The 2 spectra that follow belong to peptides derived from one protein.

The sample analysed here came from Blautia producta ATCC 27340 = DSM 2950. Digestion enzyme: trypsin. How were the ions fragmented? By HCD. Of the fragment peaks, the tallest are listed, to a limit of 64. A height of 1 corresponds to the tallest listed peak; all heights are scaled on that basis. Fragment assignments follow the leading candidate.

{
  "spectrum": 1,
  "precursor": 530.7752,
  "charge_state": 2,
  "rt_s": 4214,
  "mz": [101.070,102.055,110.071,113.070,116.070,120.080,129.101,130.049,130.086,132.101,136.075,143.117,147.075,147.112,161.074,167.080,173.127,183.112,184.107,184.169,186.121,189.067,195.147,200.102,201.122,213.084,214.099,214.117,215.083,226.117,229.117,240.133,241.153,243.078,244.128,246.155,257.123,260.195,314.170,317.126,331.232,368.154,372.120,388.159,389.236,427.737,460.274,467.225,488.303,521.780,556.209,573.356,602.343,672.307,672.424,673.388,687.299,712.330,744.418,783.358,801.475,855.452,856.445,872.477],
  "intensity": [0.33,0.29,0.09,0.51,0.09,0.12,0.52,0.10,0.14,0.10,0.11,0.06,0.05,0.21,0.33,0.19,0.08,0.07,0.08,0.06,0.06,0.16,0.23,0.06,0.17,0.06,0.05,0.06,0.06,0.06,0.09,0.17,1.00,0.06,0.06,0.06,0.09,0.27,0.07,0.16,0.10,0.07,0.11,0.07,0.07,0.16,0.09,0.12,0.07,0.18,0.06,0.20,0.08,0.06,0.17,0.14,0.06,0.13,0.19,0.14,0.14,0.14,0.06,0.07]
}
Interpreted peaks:
101.070,Imm-Q
161.074,a_2
102.055,Imm-E
260.195,y_2
744.418,y_7
317.126,b_3
427.737,y_8-H2O++
189.067,b_2
673.388,y_6
855.452,y_8-NH3
132.101,y_1
257.123,int. AAN
602.343,y_5
488.303,y_4
389.236,y_3
872.477,y_8
388.159,b_4
672.307,b_7
556.209,b_6-NH3
Top candidate: GMQAANVEKL
Reliability: high, 99%

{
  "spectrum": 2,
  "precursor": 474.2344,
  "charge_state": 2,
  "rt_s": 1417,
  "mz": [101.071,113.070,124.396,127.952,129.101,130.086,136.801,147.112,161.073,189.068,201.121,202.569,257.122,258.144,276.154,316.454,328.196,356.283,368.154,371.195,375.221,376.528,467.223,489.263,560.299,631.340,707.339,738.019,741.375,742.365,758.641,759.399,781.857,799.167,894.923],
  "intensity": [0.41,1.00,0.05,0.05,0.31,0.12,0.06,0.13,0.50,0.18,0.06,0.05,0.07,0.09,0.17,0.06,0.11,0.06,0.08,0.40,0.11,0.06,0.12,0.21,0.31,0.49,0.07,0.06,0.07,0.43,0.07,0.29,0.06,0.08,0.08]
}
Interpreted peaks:
161.073,a_2
631.340,y_6
742.365,y_7-NH3
101.071,Imm-Q
371.195,y_7-H2O++
560.299,y_5
129.101,y_1-H2O
759.399,y_7
489.263,y_4
189.068,b_2
276.154,y_2
147.112,y_1
130.086,y_1-NH3
375.221,y_3
258.144,y_2-H2O
257.122,int. AAN
741.375,y_7-H2O
Top candidate: GMQAANVEK
Reliability: high, 99%

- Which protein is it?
  Cold-shock protein (GXM18_07700, A0ABX6J5K1).

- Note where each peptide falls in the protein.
  GMQAANVEK (57-65), GMQAANVEKL (57-66).

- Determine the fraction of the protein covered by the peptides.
  The peptides include 10 of the 66 residues of the protein (15%).